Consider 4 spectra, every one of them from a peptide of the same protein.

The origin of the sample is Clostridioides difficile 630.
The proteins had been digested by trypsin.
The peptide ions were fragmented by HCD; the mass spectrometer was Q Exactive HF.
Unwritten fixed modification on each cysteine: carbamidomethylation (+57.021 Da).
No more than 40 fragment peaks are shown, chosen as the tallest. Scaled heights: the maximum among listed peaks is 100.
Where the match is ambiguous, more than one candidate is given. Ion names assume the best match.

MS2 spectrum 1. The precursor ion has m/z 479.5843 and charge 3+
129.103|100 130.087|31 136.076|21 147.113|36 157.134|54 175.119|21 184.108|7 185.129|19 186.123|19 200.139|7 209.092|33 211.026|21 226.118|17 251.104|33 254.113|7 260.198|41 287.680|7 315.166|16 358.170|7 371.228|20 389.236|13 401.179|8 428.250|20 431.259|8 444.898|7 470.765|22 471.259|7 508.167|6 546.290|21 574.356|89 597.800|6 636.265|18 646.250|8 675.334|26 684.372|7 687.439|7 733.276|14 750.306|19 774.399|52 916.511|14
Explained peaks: {"147.113": "y(1)", "260.198": "y(2)", "389.236": "y(3)", "574.356": "y(5)", "287.680": "y(5)++", "687.439": "y(6)", "916.511": "y(8)", "597.800": "y(10)++", "358.170": "b(3)", "636.265": "b(5)", "750.306": "b(6)", "129.103": "y(1)-H2O", "130.087": "y(1)-NH3", "371.228": "y(3)-H2O", "226.118": "b(2)-NH3", "733.276": "b(6)-NH3", "186.123": "int(GK)", "315.166": "int(GKE)", "428.250": "int(IGKE)", "508.167": "int(DYDN)", "136.076": "immonium Y"}
Candidate: NKDYDNIGKEIK [0.99]

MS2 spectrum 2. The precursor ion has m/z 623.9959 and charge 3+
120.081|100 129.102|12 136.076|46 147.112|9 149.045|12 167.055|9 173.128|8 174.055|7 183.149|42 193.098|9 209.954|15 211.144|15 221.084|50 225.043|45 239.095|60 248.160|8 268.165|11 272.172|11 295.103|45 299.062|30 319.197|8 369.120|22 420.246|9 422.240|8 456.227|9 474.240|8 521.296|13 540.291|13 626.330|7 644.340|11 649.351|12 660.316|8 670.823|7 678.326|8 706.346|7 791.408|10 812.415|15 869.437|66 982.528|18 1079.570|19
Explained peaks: {"147.112": "y(1)", "248.160": "y(2)", "319.197": "y(3)", "420.246": "y(4)", "521.296": "y(5)", "649.351": "y(6)", "812.415": "y(7)", "869.437": "y(8)", "982.528": "y(9)", "1079.570": "y(10)", "540.291": "y(10)++", "474.240": "b(4)", "644.340": "b(6)", "791.408": "b(7)", "129.102": "y(1)-H2O", "456.227": "b(4)-H2O", "626.330": "b(6)-H2O", "183.149": "int(PL-CO)", "211.144": "int(PL)", "268.165": "int(PLG)", "120.081": "immonium F", "136.076": "immonium Y"}
Candidate: ICTVIGFPLGYQTTATK [0.99]

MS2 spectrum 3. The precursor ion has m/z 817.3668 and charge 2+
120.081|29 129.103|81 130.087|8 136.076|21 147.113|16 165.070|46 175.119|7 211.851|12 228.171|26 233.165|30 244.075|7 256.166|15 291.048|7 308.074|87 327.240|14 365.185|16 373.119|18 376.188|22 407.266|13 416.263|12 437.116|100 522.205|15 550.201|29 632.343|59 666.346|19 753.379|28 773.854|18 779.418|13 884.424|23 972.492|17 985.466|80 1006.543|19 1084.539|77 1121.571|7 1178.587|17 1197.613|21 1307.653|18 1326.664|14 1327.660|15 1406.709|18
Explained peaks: {"147.113": "y(1)", "407.266": "y(3)", "666.346": "y(6)", "753.379": "y(7)", "884.424": "y(8)", "985.466": "y(9)", "1084.539": "y(10)", "1197.613": "y(11)", "1326.664": "y(12)", "308.074": "b(2)", "437.116": "b(3)", "550.201": "b(4)", "129.103": "y(1)-H2O", "130.087": "y(1)-NH3", "244.075": "b(2)-CH4SO", "373.119": "b(3)-CH4SO", "522.205": "a(4)", "376.188": "int(DFI)", "120.081": "immonium F", "1327.660": "y(12) 13C"}
Candidate: M(ox)CEIVTMSGSDFIK [0.99]

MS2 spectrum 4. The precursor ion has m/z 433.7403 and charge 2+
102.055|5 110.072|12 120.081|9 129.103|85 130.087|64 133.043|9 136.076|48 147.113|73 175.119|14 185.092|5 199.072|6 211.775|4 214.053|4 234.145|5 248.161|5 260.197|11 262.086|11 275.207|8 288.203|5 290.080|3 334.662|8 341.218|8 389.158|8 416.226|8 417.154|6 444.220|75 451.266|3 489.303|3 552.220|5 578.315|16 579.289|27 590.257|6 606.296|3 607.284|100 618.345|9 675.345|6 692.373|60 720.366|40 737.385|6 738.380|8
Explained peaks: {"147.113": "y(1)", "260.197": "y(2)", "444.220": "b(4)", "607.284": "b(5)", "720.366": "b(6)", "129.103": "y(1)-H2O", "130.087": "y(1)-NH3", "590.257": "b(5)-NH3", "416.226": "a(4)", "579.289": "a(5)", "692.373": "a(6)", "102.055": "immonium E", "136.076": "immonium Y"}
Candidate: RASEYLK [0.85]; alternatively something unlisted [0.15]

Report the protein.
Deoxyribose-phosphate aldolase (deoC, Q18C22).

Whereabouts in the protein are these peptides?
RASEYLK (46-52), ICTVIGFPLGYQTTATK (57-73), NKDYDNIGKEIK (99-110), MCEIVTMSGSDFIK (138-151).

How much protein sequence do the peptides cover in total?
They cover 23% of the protein, 50 of its 219 residues.